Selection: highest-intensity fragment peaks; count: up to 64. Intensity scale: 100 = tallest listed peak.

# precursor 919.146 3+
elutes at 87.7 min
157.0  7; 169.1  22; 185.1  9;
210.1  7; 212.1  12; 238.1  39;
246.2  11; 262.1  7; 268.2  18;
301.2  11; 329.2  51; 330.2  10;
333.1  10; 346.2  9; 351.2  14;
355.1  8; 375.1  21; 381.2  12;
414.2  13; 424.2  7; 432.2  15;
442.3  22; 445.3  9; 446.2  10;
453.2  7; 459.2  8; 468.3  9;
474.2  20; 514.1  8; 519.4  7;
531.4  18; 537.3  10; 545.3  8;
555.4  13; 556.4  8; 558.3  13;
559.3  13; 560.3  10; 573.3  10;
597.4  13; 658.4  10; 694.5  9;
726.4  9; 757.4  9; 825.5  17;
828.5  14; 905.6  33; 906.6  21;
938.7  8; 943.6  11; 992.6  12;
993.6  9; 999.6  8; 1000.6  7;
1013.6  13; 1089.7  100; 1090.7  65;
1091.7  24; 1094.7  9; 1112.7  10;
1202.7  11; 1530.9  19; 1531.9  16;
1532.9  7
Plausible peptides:
  LSSPAVITDEVIPAC(+57.02)LPSPNYVVADK, 99%
Molecular formula: C123H199N29O40S; Cleavages seen: 12 of 25; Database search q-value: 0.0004
Fragment annotation: 262.1 is y2; 432.2 is y4; 453.2 is y8²⁺; 531.4 is y5; 537.3 is b6-H2O; 545.3 is y10²⁺; 555.4 is b6; 694.5 is y6; 905.6 is y8; 906.6 is y8 isotope; 992.6 is y9; 993.6 is y9 isotope; 1013.6 is b10; 1089.7 is y10; 1090.7 is y10 isotope; 1094.7 is b11-H2O; 1112.7 is b11; 1202.7 is y11; 1530.9 is y14; 1531.9 is y14 isotope

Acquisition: Digest: trypsin. These are HCD spectra. MS2 resolution: low (0.5 m/z tolerance).